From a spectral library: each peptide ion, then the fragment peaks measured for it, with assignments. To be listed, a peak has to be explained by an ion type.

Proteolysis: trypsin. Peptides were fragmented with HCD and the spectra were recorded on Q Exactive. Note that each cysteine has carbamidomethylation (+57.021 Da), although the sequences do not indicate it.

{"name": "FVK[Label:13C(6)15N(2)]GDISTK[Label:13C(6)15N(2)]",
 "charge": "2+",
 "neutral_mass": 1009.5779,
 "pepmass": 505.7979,
 "mz_values": [120.081, 137.117, 155.127, 219.150, 236.186, 238.166, 247.145, 256.175, 309.165, 343.207, 382.729, 422.250, 432.262, 456.291, 555.303, 571.318, 610.329, 628.340, 764.449, 863.518],
 "intensity_values": [999, 862, 191, 822, 24, 28, 79, 131, 95, 101, 206, 37, 66, 154, 68, 37, 65, 366, 583, 56],
 "ann": ["F immonium", "y1-H2O", "y1", "a2", "internal VK[Label:13C(6)15N(2)]", "y2-H2O", "b2", "y2", "internal K[Label:13C(6)15N(2)]GD", "y3", "y7++", "internal K[Label:13C(6)15N(2)]GDI", "y8++", "y4", "b5", "y5", "y6-H2O", "y6", "y7", "y8"]}
Conf.: 99%

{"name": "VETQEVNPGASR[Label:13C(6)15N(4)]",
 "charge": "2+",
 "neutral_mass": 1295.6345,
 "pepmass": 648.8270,
 "mz_values": [101.072, 185.127, 201.124, 229.118, 230.115, 359.154, 497.269, 611.309, 710.380, 839.419, 967.473, 1068.516],
 "intensity_values": [306, 815, 794, 774, 383, 241, 999, 952, 864, 986, 334, 402],
 "ann": ["Q immonium", "y1", "a2", "b2", "internal TQ", "internal ETQ", "y5", "y6", "y7", "y8", "y9", "y10"]}
Conf.: 99%